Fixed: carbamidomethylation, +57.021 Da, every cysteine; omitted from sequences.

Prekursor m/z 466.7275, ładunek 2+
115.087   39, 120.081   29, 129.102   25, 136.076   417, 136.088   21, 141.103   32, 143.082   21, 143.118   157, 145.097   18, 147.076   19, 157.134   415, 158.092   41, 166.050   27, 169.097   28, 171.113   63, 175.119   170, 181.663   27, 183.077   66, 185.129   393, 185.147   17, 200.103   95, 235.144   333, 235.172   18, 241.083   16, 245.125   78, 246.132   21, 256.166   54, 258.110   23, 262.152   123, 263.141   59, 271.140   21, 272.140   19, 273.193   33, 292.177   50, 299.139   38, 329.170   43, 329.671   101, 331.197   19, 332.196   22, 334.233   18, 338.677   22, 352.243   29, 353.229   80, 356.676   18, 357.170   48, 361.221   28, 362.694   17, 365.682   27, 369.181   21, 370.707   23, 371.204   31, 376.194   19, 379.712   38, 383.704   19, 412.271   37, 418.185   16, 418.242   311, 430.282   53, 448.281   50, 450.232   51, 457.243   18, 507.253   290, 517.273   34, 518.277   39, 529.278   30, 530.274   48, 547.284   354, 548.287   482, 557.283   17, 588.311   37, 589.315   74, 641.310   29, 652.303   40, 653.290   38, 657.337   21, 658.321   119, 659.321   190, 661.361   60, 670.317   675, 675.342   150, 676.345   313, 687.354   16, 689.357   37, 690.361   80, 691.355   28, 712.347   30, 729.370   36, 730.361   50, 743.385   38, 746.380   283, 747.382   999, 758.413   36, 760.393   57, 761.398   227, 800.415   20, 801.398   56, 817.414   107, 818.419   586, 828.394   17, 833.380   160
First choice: VYYGSTSR
P(correct): 0.99
PTMs: none
Calculated monoisotopic mass: 931.4399 Da
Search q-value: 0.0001
Species: Mycobacterium tuberculosis
Observed mass: 931.440 Da
Stretches of unproven order: S5-T6
Assignments: 175.119: y1; 262.152: y2; 450.232: y4; 507.253: y5; 670.317: y6; 833.380: y7; 263.141: b2; 158.092: y1-NH3; 652.303: y6-H2O; 653.290: b6-H2O; 235.144: a2; 136.076: imm. Y
Likely interfering peptide: LAAQEGVSR (2+), giving 185.129: b2; 256.166: b3; 361.221: y3; 418.242: y4; 547.284: y5; 675.342: y6; 746.380: y7; 817.414: y8

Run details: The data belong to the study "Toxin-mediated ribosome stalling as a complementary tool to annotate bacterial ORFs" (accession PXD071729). organism=Mycobacterium tuberculosis H37Rv. Proteolysis was carried out with trypsin. MS/MS acquired on Orbitrap Eclipse.